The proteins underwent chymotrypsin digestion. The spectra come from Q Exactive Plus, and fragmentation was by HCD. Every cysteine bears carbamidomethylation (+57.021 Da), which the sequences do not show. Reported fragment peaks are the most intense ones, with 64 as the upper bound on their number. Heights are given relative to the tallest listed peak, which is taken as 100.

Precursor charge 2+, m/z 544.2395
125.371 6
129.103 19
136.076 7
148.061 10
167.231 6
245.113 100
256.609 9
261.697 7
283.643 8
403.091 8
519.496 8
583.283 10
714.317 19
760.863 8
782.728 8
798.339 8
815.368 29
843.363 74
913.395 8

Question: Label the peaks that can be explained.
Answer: 148.061 y1 +E, 245.113 y2 +P, 583.283 b5, 714.317 b6 +M, 843.363 b7 +E, 815.368 a7

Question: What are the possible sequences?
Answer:
1) RPEEAMEPE (prob. 99%)

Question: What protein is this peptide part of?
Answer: Calcium/calmodulin-dependent protein kinase kinase 2 (CAMKK2, Q96RR4), residues 580 to 588.

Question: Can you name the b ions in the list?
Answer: b5, b6 and b7.

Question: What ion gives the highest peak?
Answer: What appears at m/z 245.113 is y2, namely the last 2 residues (PE), charge 1+.